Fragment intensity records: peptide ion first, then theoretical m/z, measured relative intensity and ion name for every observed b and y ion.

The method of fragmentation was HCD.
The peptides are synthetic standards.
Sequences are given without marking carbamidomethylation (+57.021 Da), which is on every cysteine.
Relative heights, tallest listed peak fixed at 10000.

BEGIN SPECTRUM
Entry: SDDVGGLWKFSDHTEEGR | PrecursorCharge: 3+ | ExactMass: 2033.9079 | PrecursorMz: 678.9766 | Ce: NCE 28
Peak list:
m=175.119;h=290 y(1),
m=203.066;h=1014 b(2),
m=232.140;h=580 y(2),
m=318.093;h=5073 b(3),
m=361.183;h=435 y(3),
m=364.670;h=724 y(6)++,
m=417.162;h=435 b(4),
m=465.699;h=290 y(8)++,
m=474.183;h=145 b(5),
m=490.226;h=580 y(4),
m=539.233;h=435 y(9)++,
m=591.273;h=1305 y(5),
m=603.281;h=1305 y(10)++,
m=644.289;h=290 b(7),
m=696.321;h=2029 y(11)++,
m=722.828;h=145 b(13)++,
m=728.332;h=1014 y(6),
m=752.863;h=724 y(12)++,
m=781.373;h=1884 y(13)++,
m=809.884;h=10000 y(14)++,
m=830.368;h=145 b(8),
m=843.359;h=435 y(7),
m=859.418;h=1594 y(15)++,
m=902.395;h=145 b(16)++,
m=916.932;h=2029 y(16)++,
m=930.391;h=724 y(8),
m=974.445;h=290 y(17)++,
m=1077.460;h=1594 y(9),
m=1105.531;h=290 b(10),
m=1205.555;h=580 y(10),
m=1307.590;h=290 b(12)
END SPECTRUM

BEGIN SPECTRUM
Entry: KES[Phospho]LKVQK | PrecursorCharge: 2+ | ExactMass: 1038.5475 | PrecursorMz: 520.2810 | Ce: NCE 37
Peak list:
m=147.113;h=10000 y(1),
m=258.145;h=9722 b(2),
m=275.171;h=2222 y(2),
m=374.240;h=3054 y(3),
m=456.234;h=1111 y(7)++,
m=502.335;h=1388 y(4),
m=615.419;h=2222 y(5)
END SPECTRUM

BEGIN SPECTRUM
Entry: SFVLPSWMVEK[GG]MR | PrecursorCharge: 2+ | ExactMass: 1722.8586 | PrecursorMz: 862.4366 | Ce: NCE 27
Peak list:
m=175.119;h=200 y(1),
m=235.108;h=2700 b(2),
m=334.176;h=5801 b(3),
m=447.260;h=600 b(4),
m=548.297;h=300 y(3),
m=639.310;h=3899 y(9)++,
m=677.340;h=500 y(4),
m=695.852;h=1899 y(10)++,
m=776.408;h=700 y(5),
m=907.449;h=900 y(6),
m=1093.528;h=800 y(7),
m=1180.560;h=800 y(8),
m=1277.613;h=10000 y(9),
m=1390.697;h=1100 y(10)
END SPECTRUM

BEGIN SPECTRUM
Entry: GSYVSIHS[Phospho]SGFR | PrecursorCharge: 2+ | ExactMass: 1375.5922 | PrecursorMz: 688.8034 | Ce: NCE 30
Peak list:
m=175.119;h=2900 y(1),
m=308.124;h=6201 b(3),
m=379.209;h=2500 y(3),
m=385.653;h=2000 y(6)++,
m=407.193;h=2400 b(4),
m=442.195;h=1100 y(7)++,
m=466.241;h=3501 y(4),
m=485.711;h=4399 y(8)++,
m=494.225;h=1899 b(5),
m=535.245;h=7598 y(9)++,
m=607.309;h=1100 b(6),
m=616.777;h=1600 y(10)++,
m=633.239;h=2700 y(5),
m=744.367;h=1400 b(7),
m=770.298;h=2800 y(6),
m=883.382;h=1200 y(7),
m=970.414;h=10000 y(8),
m=1069.483;h=1300 y(9)
END SPECTRUM

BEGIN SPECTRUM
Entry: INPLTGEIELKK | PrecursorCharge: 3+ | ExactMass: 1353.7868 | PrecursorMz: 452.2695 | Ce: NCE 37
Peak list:
m=147.113;h=5542 y(1),
m=194.650;h=405 y(3)++,
m=228.134;h=8784 b(2),
m=275.208;h=8110 y(2),
m=315.713;h=946 y(5)++,
m=325.187;h=2162 b(3),
m=388.292;h=7432 y(3),
m=408.745;h=1216 y(7)++,
m=459.269;h=2028 y(8)++,
m=515.811;h=405 y(9)++,
m=517.334;h=6353 y(4),
m=564.337;h=1487 y(10)++,
m=630.419;h=4189 y(5),
m=759.461;h=946 y(6),
m=816.483;h=5000 y(7),
m=917.530;h=10000 y(8),
m=1030.614;h=3108 y(9)
END SPECTRUM

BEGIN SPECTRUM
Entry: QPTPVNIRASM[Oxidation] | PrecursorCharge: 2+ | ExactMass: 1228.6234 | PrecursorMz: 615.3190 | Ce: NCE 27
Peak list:
m=166.053;h=2100 y(1),
m=226.119;h=700 b(2),
m=253.085;h=1000 y(2),
m=324.122;h=400 y(3),
m=327.166;h=800 b(3),
m=452.239;h=10000 y(8)++,
m=480.223;h=3201 y(4),
m=502.763;h=3301 y(9)++,
m=532.796;h=200 b(10)++,
m=593.308;h=2500 y(5),
m=707.350;h=7300 y(6),
m=806.419;h=1300 y(7),
m=903.472;h=4900 y(8),
m=1004.519;h=2200 y(9)
END SPECTRUM

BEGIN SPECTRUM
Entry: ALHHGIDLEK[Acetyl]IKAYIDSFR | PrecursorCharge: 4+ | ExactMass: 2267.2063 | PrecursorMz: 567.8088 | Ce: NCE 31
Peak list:
m=175.119;h=1200 y(1),
m=322.187;h=1600 y(2),
m=372.693;h=5601 b(7)++,
m=409.219;h=5801 y(3),
m=429.235;h=1100 b(8)++,
m=493.756;h=900 b(9)++,
m=500.267;h=1000 y(8)++,
m=516.268;h=1300 b(5),
m=524.246;h=10000 y(4),
m=578.809;h=1400 b(10)++,
m=637.330;h=3999 y(5),
m=641.861;h=7700 y(10)++,
m=649.683;h=3601 y(16)+++,
m=695.369;h=4900 y(17)+++,
m=706.383;h=6401 y(11)++,
m=734.917;h=4299 b(13)++,
m=744.379;h=5200 b(7),
m=762.925;h=6602 y(12)++,
m=800.394;h=3999 y(6),
m=816.449;h=3301 b(14)++,
m=820.438;h=7402 y(13)++,
m=871.431;h=6699 y(7),
m=905.491;h=3101 y(15)++,
m=999.526;h=4099 y(8),
m=1112.610;h=2600 y(9)
END SPECTRUM

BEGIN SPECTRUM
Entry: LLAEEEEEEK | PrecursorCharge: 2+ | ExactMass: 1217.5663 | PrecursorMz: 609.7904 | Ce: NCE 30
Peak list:
m=147.113;h=300 y(1),
m=227.175;h=2800 b(2),
m=276.155;h=300 y(2),
m=298.213;h=400 b(3),
m=405.198;h=400 y(3),
m=427.255;h=100 b(4),
m=496.706;h=100 y(8)++,
m=534.241;h=500 y(4),
m=553.248;h=200 y(9)++,
m=663.283;h=700 y(5),
m=792.326;h=1700 y(6),
m=921.368;h=2000 y(7),
m=992.405;h=10000 y(8),
m=1105.490;h=1400 y(9)
END SPECTRUM